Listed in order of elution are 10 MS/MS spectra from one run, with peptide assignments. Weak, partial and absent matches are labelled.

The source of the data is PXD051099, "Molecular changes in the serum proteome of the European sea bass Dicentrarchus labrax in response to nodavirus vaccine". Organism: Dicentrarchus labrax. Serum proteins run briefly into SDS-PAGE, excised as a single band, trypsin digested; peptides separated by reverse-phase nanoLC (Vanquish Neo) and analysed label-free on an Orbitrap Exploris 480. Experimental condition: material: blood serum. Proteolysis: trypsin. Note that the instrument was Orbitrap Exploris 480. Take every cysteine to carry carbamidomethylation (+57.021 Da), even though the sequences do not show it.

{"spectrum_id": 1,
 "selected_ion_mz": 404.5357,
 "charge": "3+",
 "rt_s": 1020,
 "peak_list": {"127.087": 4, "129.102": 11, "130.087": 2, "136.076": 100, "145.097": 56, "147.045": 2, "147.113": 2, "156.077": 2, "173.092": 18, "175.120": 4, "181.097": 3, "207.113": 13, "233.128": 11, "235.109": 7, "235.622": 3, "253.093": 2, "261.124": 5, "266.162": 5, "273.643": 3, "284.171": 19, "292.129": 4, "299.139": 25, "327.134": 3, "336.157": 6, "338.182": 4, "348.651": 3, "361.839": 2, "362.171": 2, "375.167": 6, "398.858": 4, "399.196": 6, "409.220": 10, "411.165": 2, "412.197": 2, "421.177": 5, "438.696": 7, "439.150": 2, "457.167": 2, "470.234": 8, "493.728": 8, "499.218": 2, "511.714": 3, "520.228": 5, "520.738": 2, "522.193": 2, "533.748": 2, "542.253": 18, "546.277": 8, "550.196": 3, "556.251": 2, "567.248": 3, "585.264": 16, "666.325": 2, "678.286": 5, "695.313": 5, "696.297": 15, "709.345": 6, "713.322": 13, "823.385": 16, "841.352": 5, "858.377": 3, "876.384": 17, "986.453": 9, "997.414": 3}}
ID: KPYNYHAYR
Match probability: 0.99
Assignments:
m/z 136.076: immonium Y
m/z 175.120: y1
m/z 273.643: y4 2+
m/z 338.182: y2
m/z 361.839: y8 3+
m/z 362.171: y8 3+ iso1
m/z 375.167: internal PYN
m/z 398.858: prec-NH3 3+
m/z 409.220: y3
m/z 412.197: y6 2+
m/z 493.728: y7 2+
m/z 533.748: y8-NH3 2+
m/z 542.253: y8 2+
m/z 546.277: y4
m/z 666.325: b5
m/z 709.345: y5
m/z 823.385: y6
m/z 986.453: y7
Further peaks fit a co-eluting peptide: TAYYQDADHK/3 at m/z 404.52, with y1 147.113, b2 173.092, y2 284.171, b3 336.157, y3 399.196, y4 470.234, b4 499.218, y5 585.264, y6 713.322, y7 876.384

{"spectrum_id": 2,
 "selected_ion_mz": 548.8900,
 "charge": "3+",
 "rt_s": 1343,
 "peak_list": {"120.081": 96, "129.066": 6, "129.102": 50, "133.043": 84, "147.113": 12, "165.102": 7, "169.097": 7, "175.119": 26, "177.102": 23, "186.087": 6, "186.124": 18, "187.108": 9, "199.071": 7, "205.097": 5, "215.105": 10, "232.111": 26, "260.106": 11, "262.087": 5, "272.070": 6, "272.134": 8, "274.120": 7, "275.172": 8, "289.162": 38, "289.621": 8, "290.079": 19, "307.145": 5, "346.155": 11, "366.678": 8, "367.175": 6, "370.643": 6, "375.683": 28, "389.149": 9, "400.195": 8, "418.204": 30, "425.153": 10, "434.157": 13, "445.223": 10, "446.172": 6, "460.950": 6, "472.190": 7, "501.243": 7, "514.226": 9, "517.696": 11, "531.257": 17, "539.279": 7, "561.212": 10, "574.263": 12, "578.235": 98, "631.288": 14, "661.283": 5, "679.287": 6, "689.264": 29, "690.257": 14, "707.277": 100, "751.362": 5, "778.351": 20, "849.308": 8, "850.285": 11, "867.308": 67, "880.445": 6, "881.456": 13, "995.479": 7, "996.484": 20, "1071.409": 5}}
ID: GKCVEGFCECENR
Match probability: 0.99
Assignments:
m/z 120.081: immonium F
m/z 133.043: immonium C(cam)
m/z 169.097: b2-NH3
m/z 175.119: y1
m/z 177.102: internal GF-CO
m/z 186.124: b2
m/z 205.097: internal GF
m/z 232.111: internal CV-CO
m/z 260.106: internal CV
m/z 262.087: internal CE-CO
m/z 272.070: internal CE-H2O
m/z 272.134: y2-NH3
m/z 289.162: y2
m/z 289.621: y4 2+
m/z 290.079: internal CE
m/z 307.145: b6-H2O 2+
m/z 346.155: b3
m/z 389.149: internal CVE
m/z 400.195: y3-H2O
m/z 418.204: y3
m/z 425.153: y6-H2O 2+
m/z 434.157: y6 2+
m/z 445.223: b4
m/z 446.172: internal CVEG
m/z 561.212: y4-NH3
m/z 574.263: b5
m/z 578.235: y4
m/z 631.288: b6
m/z 689.264: y5-H2O
m/z 690.257: y5-NH3
m/z 707.277: y5
m/z 778.351: b7
m/z 850.285: y6-NH3
m/z 867.308: y6

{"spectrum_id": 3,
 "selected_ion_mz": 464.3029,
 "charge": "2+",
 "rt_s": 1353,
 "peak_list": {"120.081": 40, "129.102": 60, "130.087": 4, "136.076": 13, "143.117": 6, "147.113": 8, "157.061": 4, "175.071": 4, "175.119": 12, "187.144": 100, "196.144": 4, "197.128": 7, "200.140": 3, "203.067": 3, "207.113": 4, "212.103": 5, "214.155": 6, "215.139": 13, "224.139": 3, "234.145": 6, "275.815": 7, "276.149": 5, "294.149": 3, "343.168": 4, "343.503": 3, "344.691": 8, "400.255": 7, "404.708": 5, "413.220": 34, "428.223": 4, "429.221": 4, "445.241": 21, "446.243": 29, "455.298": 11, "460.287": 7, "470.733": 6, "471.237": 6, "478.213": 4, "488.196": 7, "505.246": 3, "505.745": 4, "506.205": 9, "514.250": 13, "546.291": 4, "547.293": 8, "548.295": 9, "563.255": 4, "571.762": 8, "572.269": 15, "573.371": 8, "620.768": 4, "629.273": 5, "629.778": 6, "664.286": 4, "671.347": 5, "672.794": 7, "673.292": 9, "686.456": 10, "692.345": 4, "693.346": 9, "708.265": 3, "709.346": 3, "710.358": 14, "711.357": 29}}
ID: QLLLNAKK
Match probability: 0.90
Assignments:
m/z 129.102: y1-H2O
m/z 130.087: y1-NH3
m/z 147.113: y1
m/z 214.155: a2
m/z 224.139: b2-H2O
m/z 455.298: prec-H2O 2+
m/z 460.287: y4
m/z 573.371: y5
m/z 686.456: y6

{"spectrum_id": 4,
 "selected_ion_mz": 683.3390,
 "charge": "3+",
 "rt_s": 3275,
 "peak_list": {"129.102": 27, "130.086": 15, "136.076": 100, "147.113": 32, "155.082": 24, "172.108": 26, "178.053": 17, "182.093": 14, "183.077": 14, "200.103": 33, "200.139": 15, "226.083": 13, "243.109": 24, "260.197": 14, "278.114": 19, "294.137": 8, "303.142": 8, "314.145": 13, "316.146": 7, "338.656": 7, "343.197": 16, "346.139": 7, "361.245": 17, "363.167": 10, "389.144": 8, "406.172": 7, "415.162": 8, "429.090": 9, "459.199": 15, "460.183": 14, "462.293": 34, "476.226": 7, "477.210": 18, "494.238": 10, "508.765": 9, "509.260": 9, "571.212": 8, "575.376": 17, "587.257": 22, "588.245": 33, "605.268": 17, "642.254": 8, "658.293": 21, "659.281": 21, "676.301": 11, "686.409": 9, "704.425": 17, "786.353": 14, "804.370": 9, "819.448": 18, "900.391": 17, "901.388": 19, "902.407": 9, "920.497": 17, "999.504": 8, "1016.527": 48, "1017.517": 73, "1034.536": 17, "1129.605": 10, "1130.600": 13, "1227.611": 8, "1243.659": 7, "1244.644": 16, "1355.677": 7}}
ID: (pyro)-QAYNQAQNINTDEITTLK
Match probability: 0.99
Assignments:
m/z 129.102: y1-H2O
m/z 130.086: y1-NH3
m/z 136.076: immonium Y
m/z 147.113: y1
m/z 155.082: a2
m/z 172.108: internal QA-CO
m/z 183.077: b2
m/z 200.103: internal QA
m/z 243.109: internal NQ
m/z 260.197: y2
m/z 278.114: internal YN
m/z 314.145: internal NQA
m/z 346.139: b3
m/z 361.245: y3
m/z 406.172: internal YNQ
m/z 460.183: b4
m/z 462.293: y4
m/z 477.210: internal AYNQ
m/z 508.765: y9-H2O 2+
m/z 509.260: y9-NH3 2+
m/z 571.212: b5-NH3
m/z 575.376: y5
m/z 588.245: b5
m/z 642.254: b6-NH3
m/z 659.281: b6
m/z 686.409: y6-H2O
m/z 704.425: y6
m/z 819.448: y7
m/z 901.388: b8
m/z 920.497: y8
m/z 1016.527: y9-H2O
m/z 1017.517: y9-NH3
m/z 1034.536: y9
m/z 1129.605: y10-H2O
m/z 1130.600: y10-NH3
m/z 1243.659: y11-H2O
m/z 1244.644: y11-NH3

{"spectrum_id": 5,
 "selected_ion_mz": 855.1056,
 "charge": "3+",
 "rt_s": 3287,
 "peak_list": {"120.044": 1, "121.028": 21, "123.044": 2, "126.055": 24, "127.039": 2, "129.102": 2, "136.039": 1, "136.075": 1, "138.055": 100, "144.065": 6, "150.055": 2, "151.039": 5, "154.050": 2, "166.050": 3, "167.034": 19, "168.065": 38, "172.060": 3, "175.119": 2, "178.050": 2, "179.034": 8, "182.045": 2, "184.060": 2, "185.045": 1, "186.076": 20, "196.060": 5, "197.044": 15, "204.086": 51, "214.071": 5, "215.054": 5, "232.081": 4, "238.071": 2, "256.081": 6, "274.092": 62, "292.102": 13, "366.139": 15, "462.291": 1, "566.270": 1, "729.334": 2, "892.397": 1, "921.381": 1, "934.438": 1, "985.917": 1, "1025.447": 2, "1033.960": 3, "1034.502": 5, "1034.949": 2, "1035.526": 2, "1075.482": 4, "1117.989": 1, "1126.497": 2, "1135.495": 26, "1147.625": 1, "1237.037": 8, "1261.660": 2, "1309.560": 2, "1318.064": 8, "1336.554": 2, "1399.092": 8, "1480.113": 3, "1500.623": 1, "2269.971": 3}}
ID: EQLKQAYNQAQNINTDEITTLK
Match probability: 0.60
Not ruled out: something unlisted - 0.40
Assignments:
m/z 129.102: y1-H2O
m/z 136.075: immonium Y
m/z 462.291: y4
m/z 1147.625: y10
m/z 1261.660: y11

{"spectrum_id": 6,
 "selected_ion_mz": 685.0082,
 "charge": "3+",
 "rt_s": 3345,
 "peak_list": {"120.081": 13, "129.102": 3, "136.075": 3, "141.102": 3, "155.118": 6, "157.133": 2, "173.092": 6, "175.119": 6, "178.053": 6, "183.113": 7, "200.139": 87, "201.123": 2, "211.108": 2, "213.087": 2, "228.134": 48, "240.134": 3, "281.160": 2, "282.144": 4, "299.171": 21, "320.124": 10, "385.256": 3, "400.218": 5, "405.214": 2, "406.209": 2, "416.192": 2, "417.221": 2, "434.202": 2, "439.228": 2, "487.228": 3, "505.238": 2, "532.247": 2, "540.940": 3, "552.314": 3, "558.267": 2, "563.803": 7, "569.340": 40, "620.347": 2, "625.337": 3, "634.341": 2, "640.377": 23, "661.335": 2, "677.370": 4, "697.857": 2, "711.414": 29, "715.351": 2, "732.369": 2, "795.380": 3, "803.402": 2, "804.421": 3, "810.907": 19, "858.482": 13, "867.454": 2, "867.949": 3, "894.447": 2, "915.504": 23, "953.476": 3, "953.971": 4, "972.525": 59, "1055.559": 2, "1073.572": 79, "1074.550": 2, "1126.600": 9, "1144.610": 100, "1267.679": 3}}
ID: FGDLPEHVRIEIDDGQGR
Match probability: 0.90
Assignments:
m/z 120.081: immonium F
m/z 175.119: y1
m/z 320.124: b3
m/z 417.221: y4
m/z 532.247: y5
m/z 697.857: y12 2+
m/z 810.907: y14 2+
m/z 867.454: y15 2+
m/z 867.949: y15 2+ iso1
m/z 953.476: y17 2+
m/z 953.971: y17 2+ iso1

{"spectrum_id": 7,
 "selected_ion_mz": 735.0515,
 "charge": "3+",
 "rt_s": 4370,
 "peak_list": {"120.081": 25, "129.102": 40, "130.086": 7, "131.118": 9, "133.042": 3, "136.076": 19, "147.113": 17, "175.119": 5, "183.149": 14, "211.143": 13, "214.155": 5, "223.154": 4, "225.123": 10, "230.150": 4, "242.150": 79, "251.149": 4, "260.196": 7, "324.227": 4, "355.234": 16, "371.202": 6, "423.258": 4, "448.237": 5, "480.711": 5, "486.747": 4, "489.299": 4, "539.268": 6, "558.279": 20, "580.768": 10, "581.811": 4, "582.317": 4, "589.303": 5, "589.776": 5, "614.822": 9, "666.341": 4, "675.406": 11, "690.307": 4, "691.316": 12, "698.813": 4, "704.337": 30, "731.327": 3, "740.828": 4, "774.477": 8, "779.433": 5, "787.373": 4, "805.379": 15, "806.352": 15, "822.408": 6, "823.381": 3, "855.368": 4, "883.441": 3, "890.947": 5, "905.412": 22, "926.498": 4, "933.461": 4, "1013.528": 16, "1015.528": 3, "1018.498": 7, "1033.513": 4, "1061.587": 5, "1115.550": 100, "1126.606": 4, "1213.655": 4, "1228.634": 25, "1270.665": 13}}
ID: RVDFADTKGSISFINEYIK
Match probability: 0.99
Assignments:
m/z 120.081: b2-NH3 2+
m/z 129.102: y1-H2O
m/z 130.086: y1-NH3
m/z 136.076: immonium Y
m/z 147.113: y1
m/z 260.196: y2
m/z 371.202: b3
m/z 423.258: y3
m/z 486.747: b9-H2O 2+
m/z 539.268: b10 2+
m/z 589.303: b5
m/z 666.341: y5
m/z 704.337: b6
m/z 779.433: y6
m/z 787.373: b7-H2O
m/z 805.379: b7
m/z 890.947: b16 2+
m/z 926.498: y7
m/z 933.461: b8
m/z 1013.528: y8
m/z 1126.606: y9
m/z 1213.655: y10
m/z 1270.665: y11

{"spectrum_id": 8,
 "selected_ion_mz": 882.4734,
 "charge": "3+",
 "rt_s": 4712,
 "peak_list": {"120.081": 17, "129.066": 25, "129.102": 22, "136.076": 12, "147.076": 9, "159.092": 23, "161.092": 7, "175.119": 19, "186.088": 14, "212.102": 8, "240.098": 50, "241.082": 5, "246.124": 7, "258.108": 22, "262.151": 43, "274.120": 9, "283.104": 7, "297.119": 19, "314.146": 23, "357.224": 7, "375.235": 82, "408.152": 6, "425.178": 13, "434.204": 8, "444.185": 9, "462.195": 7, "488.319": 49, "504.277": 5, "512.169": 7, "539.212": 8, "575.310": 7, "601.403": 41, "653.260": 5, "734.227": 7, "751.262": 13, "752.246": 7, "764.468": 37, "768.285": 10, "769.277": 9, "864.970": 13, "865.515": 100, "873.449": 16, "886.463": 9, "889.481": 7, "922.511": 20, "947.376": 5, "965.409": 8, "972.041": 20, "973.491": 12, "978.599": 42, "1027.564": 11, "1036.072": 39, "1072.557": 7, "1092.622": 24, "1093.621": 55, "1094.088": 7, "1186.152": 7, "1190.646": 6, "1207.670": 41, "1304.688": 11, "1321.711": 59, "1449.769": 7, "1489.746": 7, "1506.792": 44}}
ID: TSSWIQVDFQRPVVISQVATQGAK
Match probability: 0.90
Assignments:
m/z 120.081: immonium F
m/z 129.102: y1-H2O
m/z 159.092: immonium W
m/z 161.092: a2
m/z 258.108: b3-H2O
m/z 434.204: a4
m/z 444.185: b4-H2O
m/z 462.195: b4
m/z 504.277: y5
m/z 575.310: y6
m/z 889.481: y9
m/z 922.511: y17 2+
m/z 972.041: y18 2+
m/z 1027.564: y19-NH3 2+
m/z 1036.072: b18 2+
m/z 1092.622: y20 2+

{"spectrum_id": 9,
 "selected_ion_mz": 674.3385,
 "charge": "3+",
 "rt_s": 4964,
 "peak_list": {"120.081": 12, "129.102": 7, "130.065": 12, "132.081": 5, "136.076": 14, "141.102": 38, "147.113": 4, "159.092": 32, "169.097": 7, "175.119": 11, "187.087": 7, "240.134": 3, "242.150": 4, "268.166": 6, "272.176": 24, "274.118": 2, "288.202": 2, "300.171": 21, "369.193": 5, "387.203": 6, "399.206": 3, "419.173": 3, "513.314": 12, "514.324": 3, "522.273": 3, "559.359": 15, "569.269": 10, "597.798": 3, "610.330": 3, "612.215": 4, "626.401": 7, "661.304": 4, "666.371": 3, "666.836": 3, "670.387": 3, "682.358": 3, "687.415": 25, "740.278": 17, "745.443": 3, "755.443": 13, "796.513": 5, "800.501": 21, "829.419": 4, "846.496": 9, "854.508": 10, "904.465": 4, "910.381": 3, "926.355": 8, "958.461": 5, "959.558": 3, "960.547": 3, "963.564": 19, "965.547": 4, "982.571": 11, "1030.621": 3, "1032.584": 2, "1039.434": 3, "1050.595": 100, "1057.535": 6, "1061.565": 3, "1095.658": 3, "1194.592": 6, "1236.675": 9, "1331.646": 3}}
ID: HNDMNQWLQVELPQIR
Match probability: 0.99
Assignments:
m/z 159.092: immonium W
m/z 175.119: y1
m/z 288.202: y2
m/z 513.314: y4
m/z 612.215: b5
m/z 626.401: y5
m/z 740.278: b6
m/z 755.443: y6
m/z 854.508: y7
m/z 926.355: b7
m/z 965.547: y8-NH3
m/z 982.571: y8
m/z 1039.434: b8
m/z 1095.658: y9
Further peaks fit a co-eluting peptide: EKVKETFQAITDALSLVK/3 at m/z 674.05, with y1 147.113, y7 745.443, y8 846.496, y10 1030.621, b9 1061.565

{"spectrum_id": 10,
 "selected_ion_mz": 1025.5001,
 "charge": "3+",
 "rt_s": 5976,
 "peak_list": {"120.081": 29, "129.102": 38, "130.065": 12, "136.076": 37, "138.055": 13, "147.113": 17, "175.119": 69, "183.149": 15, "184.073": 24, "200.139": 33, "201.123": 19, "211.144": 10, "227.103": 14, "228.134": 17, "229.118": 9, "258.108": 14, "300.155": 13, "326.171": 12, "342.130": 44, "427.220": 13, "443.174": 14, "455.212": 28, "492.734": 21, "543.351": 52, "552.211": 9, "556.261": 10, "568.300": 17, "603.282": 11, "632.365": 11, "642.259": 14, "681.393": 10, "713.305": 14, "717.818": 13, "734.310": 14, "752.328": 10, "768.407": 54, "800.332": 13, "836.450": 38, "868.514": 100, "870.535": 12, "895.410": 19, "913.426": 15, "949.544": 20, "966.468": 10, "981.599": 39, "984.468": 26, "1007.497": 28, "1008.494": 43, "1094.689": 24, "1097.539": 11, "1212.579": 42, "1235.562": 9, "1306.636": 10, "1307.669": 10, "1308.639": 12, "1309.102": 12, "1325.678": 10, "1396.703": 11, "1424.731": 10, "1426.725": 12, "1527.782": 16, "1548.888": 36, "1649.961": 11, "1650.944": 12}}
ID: NLGTDLMREM(ox)QEITSDFQIGFGSIVEK
Match probability: 0.60
Not ruled out: NLGTDLM(ox)REMQEITSDFQIGFGSIVEK - 0.30
These differ only in where the modification sits.
Assignments (top candidate):
m/z 120.081: immonium F
m/z 129.102: y1-H2O
m/z 147.113: y1
m/z 200.139: a2
m/z 228.134: b2
m/z 632.365: y6
m/z 717.818: b12 2+
m/z 836.450: y8
m/z 949.544: y9
m/z 1426.725: y13
m/z 1527.782: y14